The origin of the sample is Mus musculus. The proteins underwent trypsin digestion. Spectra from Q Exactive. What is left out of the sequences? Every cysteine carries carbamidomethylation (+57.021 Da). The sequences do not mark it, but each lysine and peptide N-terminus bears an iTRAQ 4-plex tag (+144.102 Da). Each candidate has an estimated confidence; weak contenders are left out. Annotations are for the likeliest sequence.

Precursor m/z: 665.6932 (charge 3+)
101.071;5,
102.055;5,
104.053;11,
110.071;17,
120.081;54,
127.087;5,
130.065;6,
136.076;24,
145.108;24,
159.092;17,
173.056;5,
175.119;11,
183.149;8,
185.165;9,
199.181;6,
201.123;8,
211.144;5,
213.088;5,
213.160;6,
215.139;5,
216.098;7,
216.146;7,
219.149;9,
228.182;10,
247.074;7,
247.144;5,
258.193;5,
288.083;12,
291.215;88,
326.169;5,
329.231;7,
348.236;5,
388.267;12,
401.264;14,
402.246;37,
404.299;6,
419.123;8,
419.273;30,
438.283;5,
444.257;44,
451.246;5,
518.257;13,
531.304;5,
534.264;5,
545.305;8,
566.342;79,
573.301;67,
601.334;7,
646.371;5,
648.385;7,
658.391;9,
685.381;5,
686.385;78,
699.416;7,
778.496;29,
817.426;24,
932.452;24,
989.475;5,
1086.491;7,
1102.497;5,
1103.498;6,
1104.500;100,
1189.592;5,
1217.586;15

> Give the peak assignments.
  1104.500 b9
  291.215 y1
  566.342 y3
  686.385 b5
  573.301 b4
  120.081 imm(F)
  444.257 b3
  402.246 y2-NH3
  419.273 y2
  778.496 y5
  932.452 b7
  145.108 cleaved tag
  817.426 b6
  1217.586 b10
  401.264 y2-H2O
  288.083 internal DGD
  104.053 imm(M)
  219.149 internal VF-CO
  185.165 internal IV-CO
  658.391 a5
  419.123 internal MDGD
  545.305 a4
  247.074 internal MD
  1086.491 b9-H2O
  648.385 y4-NH3
  216.146 b1
  329.231 b2
  213.160 internal IV
  101.071 imm(Q)
  173.056 internal DG
  102.055 imm(E)
  989.475 b8
  1189.592 a10
  247.144 internal VF

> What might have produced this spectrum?
ALDELMDGDIIVFQK (confident, 99%)